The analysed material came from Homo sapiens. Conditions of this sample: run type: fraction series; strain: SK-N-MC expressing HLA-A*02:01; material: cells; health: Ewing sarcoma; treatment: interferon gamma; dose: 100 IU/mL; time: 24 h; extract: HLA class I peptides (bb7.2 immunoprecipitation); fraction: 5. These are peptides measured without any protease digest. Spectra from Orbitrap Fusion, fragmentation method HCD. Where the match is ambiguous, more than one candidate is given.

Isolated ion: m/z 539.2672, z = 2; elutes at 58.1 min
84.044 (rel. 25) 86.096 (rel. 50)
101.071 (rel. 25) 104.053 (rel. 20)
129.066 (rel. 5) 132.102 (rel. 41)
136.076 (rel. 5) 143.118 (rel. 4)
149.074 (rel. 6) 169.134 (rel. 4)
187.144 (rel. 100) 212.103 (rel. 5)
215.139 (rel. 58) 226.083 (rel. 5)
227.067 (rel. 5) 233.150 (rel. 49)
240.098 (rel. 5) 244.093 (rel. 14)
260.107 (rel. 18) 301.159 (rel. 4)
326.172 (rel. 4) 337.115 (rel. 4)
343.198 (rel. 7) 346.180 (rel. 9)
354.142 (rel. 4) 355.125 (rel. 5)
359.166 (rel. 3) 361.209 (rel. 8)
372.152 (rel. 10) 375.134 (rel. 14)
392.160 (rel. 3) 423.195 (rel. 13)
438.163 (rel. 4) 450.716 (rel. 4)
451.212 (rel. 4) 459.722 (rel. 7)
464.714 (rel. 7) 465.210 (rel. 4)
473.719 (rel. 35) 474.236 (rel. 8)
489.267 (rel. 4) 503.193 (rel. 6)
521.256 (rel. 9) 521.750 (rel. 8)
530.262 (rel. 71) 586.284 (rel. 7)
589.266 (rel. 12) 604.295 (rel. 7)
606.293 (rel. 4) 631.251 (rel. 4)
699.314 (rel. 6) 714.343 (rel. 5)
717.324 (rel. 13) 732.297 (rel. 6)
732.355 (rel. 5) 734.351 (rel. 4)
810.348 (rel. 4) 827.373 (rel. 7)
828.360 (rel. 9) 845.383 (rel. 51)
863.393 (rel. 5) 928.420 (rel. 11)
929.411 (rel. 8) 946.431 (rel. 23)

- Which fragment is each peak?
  {"Imm-Q-NH3": 84.044, "Imm-L/I": 86.096, "Imm-Q": 101.071, "Imm-M": 104.053, "y1": 132.102, "a2": 187.144, "b2": 215.139, "y2": 233.150, "QD internal": 244.093, "MQ internal": 260.107, "y3-H2O": 343.198, "b3": 346.180, "y3": 361.209, "QDQ internal": 372.152, "MQD internal": 375.134, "b4": 474.236, "y4": 489.267, "MQDQ internal": 503.193, "precursor-H2O++": 530.262, "y5-H2O": 586.284, "b5": 589.266, "y5": 604.295, "b6-H2O": 699.314, "y6-H2O": 714.343, "b6": 717.324, "y6": 732.355, "b7-H2O": 827.373, "b7-NH3": 828.360, "b7": 845.383, "y7": 863.393, "b8-H2O": 928.420, "b8-NH3": 929.411, "b8": 946.431}

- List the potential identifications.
  TLMQDQQTL, almost certain, 99%